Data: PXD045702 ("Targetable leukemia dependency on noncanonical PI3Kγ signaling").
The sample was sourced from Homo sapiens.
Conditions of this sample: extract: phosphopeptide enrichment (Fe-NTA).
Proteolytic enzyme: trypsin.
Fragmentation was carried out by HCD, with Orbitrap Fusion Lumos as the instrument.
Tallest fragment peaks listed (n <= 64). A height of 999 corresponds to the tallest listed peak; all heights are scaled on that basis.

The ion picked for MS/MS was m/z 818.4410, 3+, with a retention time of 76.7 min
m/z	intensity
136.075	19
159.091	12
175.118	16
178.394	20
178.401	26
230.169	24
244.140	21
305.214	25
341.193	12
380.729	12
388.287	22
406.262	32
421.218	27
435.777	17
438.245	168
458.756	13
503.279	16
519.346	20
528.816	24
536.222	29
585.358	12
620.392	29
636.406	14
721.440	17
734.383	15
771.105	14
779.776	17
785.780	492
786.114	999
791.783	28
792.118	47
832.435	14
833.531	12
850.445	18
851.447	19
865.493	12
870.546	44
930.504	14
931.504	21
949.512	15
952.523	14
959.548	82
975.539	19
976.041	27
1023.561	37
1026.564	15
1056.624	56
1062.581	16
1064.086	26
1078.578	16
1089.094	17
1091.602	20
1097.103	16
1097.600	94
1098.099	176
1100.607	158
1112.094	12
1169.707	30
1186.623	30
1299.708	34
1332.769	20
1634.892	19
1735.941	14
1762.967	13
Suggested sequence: [TMTpro]-TLTTGSSAYLWK[TMTpro]PPS[Phospho]R, almost certain, 99%
Elemental formula: C96[13C]14H176N23[15N]4O33P; Theoretical neutral mass: 2452.3013 Da; Mass error: -0.0 ppm; Cleavages seen: 11 of 15; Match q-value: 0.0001; Order taken from the database: G5-S6, W11-K12, P13-S15
Identified fragments: y1 = 175.12; y4 = 536.22; b1 = 406.26; b2 = 519.35; b3 = 620.39; b4 = 721.44; b6 = 865.49; b7 = 952.52; b8 = 1023.56; b9 = 1186.62; b10 = 1299.71; b12++ = 959.55; y2-H3PO4 = 244.14; y3-H3PO4 = 341.19; y4-H3PO4 = 438.25; y5-H3PO4 = 870.55; y5-H3PO4++ = 435.78; y6-H3PO4 = 1056.62; y6-H3PO4++ = 528.82; y7-H3PO4 = 1169.71; y7-H3PO4++ = 585.36; y8-H3PO4 = 1332.77; y12-H3PO4 = 1634.89; y13-H3PO4 = 1735.94; y15-H3PO4++ = 975.54; parent-H3PO4+++ = 785.78; imm. Y = 136.08; imm. W = 159.09; whole tag = 305.21; parent-H3PO4+++ isotope = 786.11; y15-H3PO4++ isotope = 976.04